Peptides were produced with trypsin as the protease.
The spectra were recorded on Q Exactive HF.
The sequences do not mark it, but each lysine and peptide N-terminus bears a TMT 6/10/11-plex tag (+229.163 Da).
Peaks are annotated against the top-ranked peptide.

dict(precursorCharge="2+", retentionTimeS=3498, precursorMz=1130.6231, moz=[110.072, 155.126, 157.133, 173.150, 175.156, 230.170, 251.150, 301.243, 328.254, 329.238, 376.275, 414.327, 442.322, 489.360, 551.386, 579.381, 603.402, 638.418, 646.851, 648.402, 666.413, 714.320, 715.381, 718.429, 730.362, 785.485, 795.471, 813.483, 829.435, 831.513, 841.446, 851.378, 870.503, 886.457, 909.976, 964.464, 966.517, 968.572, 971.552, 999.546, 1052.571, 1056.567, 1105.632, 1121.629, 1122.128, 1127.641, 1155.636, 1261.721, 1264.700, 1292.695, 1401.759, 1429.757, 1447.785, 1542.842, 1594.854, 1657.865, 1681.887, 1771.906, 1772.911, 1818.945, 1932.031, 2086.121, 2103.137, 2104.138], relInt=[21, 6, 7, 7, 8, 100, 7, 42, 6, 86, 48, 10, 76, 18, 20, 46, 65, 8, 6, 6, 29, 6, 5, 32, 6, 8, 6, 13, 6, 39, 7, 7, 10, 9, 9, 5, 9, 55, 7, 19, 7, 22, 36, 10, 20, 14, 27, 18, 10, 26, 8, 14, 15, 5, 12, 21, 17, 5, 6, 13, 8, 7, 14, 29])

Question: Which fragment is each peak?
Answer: 376.275 [y1]; 489.360 [y2]; 603.402 [y3]; 718.429 [y4]; 831.513 [y5]; 968.572 [y6]; 1105.632 [y7]; 1261.721 [y9]; 1447.785 [y11]; 1594.854 [y12]; 1681.887 [y13]; 841.446 [y13++]; 1818.945 [y14]; 909.976 [y14++]; 1932.031 [y15]; 966.517 [y15++]; 329.238 [b1]; 442.322 [b2]; 579.381 [b3]; 666.413 [b4]; 813.483 [b5]; 870.503 [b6]; 999.546 [b7]; 1056.567 [b8]; 1155.636 [b9]; 1292.695 [b10]; 646.851 [b10++]; 1429.757 [b11]; 715.381 [b11++]; 1542.842 [b12]; 1657.865 [b13]; 829.435 [b13++]; 1771.906 [b14]; 886.457 [b14++]; 648.402 [b4-H2O]; 795.471 [b5-H2O]; 301.243 [a1]; 414.327 [a2]; 551.386 [a3]; 638.418 [a4]; 785.485 [a5]; 971.552 [a7]; 1127.641 [a9]; 1264.700 [a10]; 1401.759 [a11]; 1121.629 [p-H2O++]; 1122.128 [p-NH3++]; 251.150 [int. LH]; 110.072 [imm. H]; 230.170 [intact tag]; 1772.911 [b14 iso1]

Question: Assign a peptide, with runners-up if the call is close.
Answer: VLHSFGEGVHHLDNLK (confidence 99%)

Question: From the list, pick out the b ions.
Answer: b1, b2, b3, b4, b5, b6, b7, b8, b9, b10, b11, b12, b13 and b14.